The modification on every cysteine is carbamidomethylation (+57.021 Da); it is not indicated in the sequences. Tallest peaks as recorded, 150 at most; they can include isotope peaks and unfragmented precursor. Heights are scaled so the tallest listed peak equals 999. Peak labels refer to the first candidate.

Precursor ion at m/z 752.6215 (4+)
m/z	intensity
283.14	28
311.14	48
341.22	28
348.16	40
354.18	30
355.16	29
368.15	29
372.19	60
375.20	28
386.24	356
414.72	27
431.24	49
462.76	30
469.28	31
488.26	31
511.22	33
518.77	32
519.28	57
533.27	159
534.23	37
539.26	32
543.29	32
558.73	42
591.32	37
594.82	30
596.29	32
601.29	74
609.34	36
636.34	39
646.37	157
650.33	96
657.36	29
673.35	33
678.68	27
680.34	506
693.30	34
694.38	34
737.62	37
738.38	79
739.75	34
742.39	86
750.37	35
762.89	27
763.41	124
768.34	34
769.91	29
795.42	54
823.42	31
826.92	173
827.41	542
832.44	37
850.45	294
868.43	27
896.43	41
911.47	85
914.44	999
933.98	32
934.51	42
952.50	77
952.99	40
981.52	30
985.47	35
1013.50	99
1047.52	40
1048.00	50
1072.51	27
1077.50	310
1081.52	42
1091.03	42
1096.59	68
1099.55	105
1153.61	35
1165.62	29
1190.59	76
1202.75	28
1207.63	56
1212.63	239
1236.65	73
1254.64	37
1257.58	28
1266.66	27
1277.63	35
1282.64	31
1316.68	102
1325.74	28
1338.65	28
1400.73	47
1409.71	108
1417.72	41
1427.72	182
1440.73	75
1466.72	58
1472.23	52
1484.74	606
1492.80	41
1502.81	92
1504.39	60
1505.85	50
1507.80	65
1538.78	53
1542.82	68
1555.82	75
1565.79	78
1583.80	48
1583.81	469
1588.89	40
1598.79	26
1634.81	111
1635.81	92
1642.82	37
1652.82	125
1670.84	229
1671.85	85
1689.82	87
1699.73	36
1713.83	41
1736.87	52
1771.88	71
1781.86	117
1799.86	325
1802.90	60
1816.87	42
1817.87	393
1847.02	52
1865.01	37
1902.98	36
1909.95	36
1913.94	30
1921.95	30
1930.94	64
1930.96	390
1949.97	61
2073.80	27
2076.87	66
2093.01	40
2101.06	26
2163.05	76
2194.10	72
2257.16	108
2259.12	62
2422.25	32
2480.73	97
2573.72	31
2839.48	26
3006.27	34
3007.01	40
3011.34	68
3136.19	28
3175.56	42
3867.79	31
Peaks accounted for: 386.24 [y4], 533.27 [y5], 680.34 [y6], 827.41 [y7], 914.44 [y8], 1077.50 [y9], 539.26 [y9²⁺], 1190.59 [y10], 368.15 [b3], 609.34 [b5], 738.38 [b6], 952.50 [b8], 1817.87 [b16], 1930.96 [b17], 1047.52 [b18²⁺], 1091.03 [b19²⁺], 763.41 [y7-CH4SO], 850.45 [y8-CH4SO], 896.43 [y8-H2O], 1013.50 [y9-CH4SO], 2093.01 [y19-CH4SO], 591.32 [b5-H2O], 1799.86 [b16-H2O], 1913.94 [b17-NH3], 2163.05 [b19-H2O], 372.19 [internal-SQGV]
Peptide call: TEHKLEITM[Dioxidation]LSQGVSMLYSFFM[Oxidation]PAAK [35%]
Neutral mass: 3006.457 Da

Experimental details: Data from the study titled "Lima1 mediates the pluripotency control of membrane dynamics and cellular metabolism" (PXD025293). The sample is from Mus musculus. Sample details: treatment: proximity-dependent biotinylation of Lima1 interactors; extract: anti-biotin antibody enrichment of biotinylated peptides. The protease here was trypsin. Mass spectrometer: timsTOF Pro. Charge deconvolution was applied to those fragments whose charge was readable.